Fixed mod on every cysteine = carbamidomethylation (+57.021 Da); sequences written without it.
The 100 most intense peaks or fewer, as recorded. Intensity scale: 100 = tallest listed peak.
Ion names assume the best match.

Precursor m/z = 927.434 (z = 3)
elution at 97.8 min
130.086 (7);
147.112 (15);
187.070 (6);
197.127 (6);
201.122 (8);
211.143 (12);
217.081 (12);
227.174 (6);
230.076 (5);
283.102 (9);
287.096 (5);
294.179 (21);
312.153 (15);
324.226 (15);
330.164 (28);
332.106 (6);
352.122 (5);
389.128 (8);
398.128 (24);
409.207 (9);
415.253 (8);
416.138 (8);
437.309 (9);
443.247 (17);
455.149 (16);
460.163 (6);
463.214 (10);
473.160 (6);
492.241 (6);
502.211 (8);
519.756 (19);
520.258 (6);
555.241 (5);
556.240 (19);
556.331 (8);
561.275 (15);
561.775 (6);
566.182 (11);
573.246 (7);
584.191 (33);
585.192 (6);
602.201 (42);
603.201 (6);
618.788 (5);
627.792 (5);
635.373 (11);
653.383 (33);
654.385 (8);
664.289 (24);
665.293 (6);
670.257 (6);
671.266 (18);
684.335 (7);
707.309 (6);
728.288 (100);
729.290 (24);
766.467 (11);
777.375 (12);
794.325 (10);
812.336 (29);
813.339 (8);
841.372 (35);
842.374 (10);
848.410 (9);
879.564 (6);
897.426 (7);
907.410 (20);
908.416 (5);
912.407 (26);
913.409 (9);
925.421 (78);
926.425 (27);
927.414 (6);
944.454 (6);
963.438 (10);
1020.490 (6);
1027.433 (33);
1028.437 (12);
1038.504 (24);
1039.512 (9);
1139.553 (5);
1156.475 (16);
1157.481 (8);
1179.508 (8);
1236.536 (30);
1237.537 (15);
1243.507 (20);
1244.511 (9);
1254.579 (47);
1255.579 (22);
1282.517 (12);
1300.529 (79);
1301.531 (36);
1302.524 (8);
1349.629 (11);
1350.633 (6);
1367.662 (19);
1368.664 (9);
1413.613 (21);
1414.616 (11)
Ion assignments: y1 at 147.112, y2 at 294.179, y3 at 409.207, y4 at 556.240, y5 at 671.266, y6 at 728.288, y7 at 841.372, y8 at 912.407, y9 at 1027.433, y10 at 1156.475, y11 at 1243.507, y12 at 1300.529, y13 at 1413.613, y13++ at 707.309, b2 at 187.070, b5 at 416.138, b6 at 473.160, b7 at 602.201, b9 at 812.336, b10 at 925.421, b11 at 1038.504, b12 at 1139.553, b13 at 1254.579, b14 at 1367.662, y1-NH3 at 130.086, y4-CH4SO at 492.241, y6-CH4SO at 664.289, y7-CH4SO at 777.375, y8-CH4SO at 848.410, y9-CH4SO at 963.438, y11-CH4SO at 1179.508, y12-CH4SO at 1236.536, y12-H2O at 1282.517, b4-H2O at 283.102, b5-H2O at 398.128, b6-H2O at 455.149, b7-H2O at 584.191, b9-H2O at 794.325, b10-H2O at 907.410, b11-H2O at 1020.490, a10 at 897.426, int. PL at 211.143, int. TD at 217.081, int. LI at 227.174, int. GGD at 230.076, int. GGGD at 287.096, int. LTD-H2O at 312.153, int. PLI at 324.226, int. LTD at 330.164, int. SED at 332.106, int. GSED at 389.128, int. PLIL at 437.309, int. ILTD at 443.247, int. PLILTD at 653.383, b7-H2O isotope at 585.192, b7 isotope at 603.201, int. PLILTD isotope at 654.385, y6-CH4SO isotope at 665.293, y6 isotope at 729.290, b9 isotope at 813.339, y7 isotope at 842.374, b10-H2O isotope at 908.416, y8 isotope at 913.409, b10 isotope at 926.425, y9 isotope at 1028.437, b11 isotope at 1039.512, y10 isotope at 1157.481, y12-CH4SO isotope at 1237.537, y11 isotope at 1244.511, b13 isotope at 1255.579, y12 isotope at 1301.531, y12 2nd isotope at 1302.524, b14 isotope at 1368.664, y13 isotope at 1414.616
Interpretation: EGGGDGEPLILTDILGSEDALGDM[+15.9949]DFK
Conf.: 0.99
PTMs: oxidation on M24
Monoisotopic mass: 2779.2746 Da
Explained intensity: 86%
Cleavages seen: 22 of 26
Observed mass: 2779.280 Da
Order taken from the database: E1-G2, G3-D5, P8-L9

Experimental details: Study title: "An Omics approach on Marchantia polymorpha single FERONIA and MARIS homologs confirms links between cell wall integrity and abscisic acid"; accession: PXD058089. Sample from Marchantia polymorpha. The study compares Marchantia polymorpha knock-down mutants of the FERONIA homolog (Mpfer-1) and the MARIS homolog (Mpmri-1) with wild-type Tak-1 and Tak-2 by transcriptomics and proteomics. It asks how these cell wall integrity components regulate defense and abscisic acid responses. The sample: run type: fraction series; material: thallus with rhizoids; pooled conditions: Tak-1, Tak-2, Mpfer-1, Mpmri-1; extract: strong cation exchange fractionation; fraction: SCX fraction 5. The proteins had been digested by trypsin. Instrument: Q Exactive Plus, HCD.